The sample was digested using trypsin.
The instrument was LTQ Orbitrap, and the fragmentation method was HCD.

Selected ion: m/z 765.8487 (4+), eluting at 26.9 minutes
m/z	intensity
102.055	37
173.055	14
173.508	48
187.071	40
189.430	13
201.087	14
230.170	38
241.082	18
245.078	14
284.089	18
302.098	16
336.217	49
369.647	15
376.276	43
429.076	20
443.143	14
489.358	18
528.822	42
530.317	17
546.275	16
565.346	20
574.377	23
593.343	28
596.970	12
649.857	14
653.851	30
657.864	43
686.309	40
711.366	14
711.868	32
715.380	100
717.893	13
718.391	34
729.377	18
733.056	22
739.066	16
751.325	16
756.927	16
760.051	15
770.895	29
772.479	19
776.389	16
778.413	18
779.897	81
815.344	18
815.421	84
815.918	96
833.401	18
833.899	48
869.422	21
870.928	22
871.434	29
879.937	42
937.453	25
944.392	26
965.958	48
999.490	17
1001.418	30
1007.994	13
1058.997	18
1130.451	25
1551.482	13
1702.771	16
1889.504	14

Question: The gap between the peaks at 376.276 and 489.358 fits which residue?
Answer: The residue mass of leucine or isoleucine (L/I) is 113.084, which matches the gap of 113.082.

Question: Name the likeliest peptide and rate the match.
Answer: VREEGDEEGEGDEAEDEEQRGPELK(+229.16) (99%)

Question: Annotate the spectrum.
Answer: 376.276 -> y1, 489.358 -> y2, 772.479 -> y5, 528.822 -> y7++, 593.343 -> y8++, 657.864 -> y9++, 715.380 -> y10++, 779.897 -> y11++, 815.421 -> y12++, 879.937 -> y13++, 937.453 -> y14++, 965.958 -> y15++, 1058.997 -> y17++, 686.309 -> b6, 815.344 -> b7, 944.392 -> b8, 1001.418 -> b9, 1130.451 -> b10, 770.895 -> y11-H2O++, 870.928 -> y13-H2O++, 871.434 -> y13-NH3++, 173.055 -> internal-GD, 187.071 -> internal-EG, 201.087 -> internal-EA, 245.078 -> internal-DE, 284.089 -> internal-EGD-H2O, 302.098 -> internal-EGD, 102.055 -> E immonium, 230.170 -> intact tag, 815.918 -> y12++ M+1

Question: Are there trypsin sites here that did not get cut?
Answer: 2, located after R2 and R20.

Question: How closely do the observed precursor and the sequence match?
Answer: With a calculated m/z of 765.8483, the error comes to +0.5 ppm.

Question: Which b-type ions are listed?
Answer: b6, b7, b8, b9 and b10.

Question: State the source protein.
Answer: Transcription elongation factor SPT6 (SUPT6H, Q7KZ85), residues 492 to 516.